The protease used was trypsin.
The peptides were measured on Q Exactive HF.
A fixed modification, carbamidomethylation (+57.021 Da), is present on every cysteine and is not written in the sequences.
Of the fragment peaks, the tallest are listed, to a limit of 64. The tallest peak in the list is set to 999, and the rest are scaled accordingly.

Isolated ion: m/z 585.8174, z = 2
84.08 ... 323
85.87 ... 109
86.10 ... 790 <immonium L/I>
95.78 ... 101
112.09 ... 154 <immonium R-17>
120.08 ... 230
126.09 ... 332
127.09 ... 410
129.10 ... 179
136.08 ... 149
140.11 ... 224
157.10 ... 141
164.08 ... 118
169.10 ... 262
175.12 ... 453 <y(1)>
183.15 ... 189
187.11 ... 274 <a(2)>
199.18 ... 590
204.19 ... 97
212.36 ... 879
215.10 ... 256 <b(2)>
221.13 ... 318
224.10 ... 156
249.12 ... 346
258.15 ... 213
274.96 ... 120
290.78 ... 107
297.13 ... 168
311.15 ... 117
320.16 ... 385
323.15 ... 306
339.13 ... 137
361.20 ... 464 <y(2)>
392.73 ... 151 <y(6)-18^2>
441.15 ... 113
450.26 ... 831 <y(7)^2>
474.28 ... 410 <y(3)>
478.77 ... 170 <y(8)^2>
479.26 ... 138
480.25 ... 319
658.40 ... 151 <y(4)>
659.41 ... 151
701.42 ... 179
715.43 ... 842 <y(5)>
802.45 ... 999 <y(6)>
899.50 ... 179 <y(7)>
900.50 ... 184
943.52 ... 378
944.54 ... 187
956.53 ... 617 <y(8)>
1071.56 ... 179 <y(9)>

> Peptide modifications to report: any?
Yes - propionylation on K7.

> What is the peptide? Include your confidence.
VDGPSGK(prop)LWR
Assignment confidence: 90%

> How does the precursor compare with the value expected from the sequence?
The calculated m/z comes out at 585.8169, for an error of +0.8 ppm.

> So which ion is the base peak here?
m/z 802.45 represents y(6), namely the last 6 residues (SGKLWR), charge 1+.

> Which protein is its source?
Glyceraldehyde-3-phosphate dehydrogenase (Gapdh, P16858), residues 186 to 195 (not unique: other genes encoding it, 2).

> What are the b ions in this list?
b2.